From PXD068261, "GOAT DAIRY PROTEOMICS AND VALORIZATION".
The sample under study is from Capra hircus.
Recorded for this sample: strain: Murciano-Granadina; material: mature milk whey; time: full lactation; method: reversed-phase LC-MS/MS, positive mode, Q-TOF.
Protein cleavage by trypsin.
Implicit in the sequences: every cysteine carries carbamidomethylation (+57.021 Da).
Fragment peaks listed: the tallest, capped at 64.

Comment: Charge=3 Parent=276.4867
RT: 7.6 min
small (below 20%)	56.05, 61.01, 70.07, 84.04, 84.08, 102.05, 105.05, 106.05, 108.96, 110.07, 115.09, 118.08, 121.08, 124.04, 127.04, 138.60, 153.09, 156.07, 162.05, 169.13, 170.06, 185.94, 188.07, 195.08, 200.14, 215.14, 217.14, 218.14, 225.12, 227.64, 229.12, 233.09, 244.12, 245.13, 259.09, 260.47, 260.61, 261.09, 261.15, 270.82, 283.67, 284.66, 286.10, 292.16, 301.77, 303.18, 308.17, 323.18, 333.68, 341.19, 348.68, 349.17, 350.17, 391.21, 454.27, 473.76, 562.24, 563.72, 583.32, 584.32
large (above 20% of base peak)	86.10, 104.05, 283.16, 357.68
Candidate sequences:
1. LMELGHK, probability 0.80
Ions assigned: 341.19 [y3], 454.27 [y4], 227.64 [y4²⁺], 583.32 [y5], 292.16 [y5²⁺], 357.68 [y6²⁺], 245.13 [b2], 323.18 [y3-H2O], 283.16 [y5-H2O²⁺], 348.68 [y6-H2O²⁺], 349.17 [y6-NH3²⁺], 217.14 [a2], 195.08 [GH internal], 233.09 [ME-CO internal], 261.09 [ME internal], 84.04 [Imm-E-H2O], 84.08 [Imm-K-NH3], 86.10 [Imm-L/I], 104.05 [Imm-M], 110.07 [Imm-H]